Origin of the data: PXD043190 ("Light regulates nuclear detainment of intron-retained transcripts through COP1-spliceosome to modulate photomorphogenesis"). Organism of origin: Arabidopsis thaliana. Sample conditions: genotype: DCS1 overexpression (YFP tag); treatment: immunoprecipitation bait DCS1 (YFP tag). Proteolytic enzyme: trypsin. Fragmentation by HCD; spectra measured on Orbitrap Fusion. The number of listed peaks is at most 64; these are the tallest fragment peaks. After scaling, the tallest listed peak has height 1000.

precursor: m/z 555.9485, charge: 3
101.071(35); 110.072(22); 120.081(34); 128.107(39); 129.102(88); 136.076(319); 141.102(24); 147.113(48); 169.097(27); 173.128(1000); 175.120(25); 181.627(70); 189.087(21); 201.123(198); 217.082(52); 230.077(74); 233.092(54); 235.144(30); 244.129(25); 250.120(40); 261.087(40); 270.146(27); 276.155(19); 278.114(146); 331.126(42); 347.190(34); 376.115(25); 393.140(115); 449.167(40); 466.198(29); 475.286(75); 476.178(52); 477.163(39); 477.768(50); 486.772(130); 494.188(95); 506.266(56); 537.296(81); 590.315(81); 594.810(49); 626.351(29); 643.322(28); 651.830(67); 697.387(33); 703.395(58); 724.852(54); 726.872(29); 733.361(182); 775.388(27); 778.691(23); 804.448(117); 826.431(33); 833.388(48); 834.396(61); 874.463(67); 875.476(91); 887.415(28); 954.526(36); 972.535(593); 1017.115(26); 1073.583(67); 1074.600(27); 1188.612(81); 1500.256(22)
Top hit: TVYNDTPATIDKAEK
Confidence in the match: likely
Other contenders: TVYNDTPATLDKAEK - unlikely
Observed mass: 1664.824 Da
Assignments (best match): 173.128 = a2+, 972.535 = y9+, 136.076 = Y immonium, 201.123 = b2+, 733.361 = y13++, 278.114 = int. YN, 486.772 = y9++, 804.448 = y7+, 393.140 = int. YND, 494.188 = int. YNDT, 875.476 = y8+, 129.102 = y1-H2O+, 1188.612 = y11+, 537.296 = y10++, 590.315 = y5+, 475.286 = y4+, 230.077 = int. ND, 1073.583 = y10+, 651.830 = y12++, 703.395 = y6+, 724.852 = y13-NH3++, 217.082 = int. DT, 477.768 = y9-H2O++, 594.810 = y11++, 147.113 = y1+, 331.126 = int. NDT, 250.120 = int. YN-CO, 954.526 = y9-H2O+, 347.190 = y3+, 626.351 = int. PATIDK, 643.322 = y12-NH3++, 270.146 = int. TPA, 169.097 = int. PA, 244.129 = int. DK, 141.102 = int. PA-CO, 189.087 = int. DT-CO, 276.155 = y2+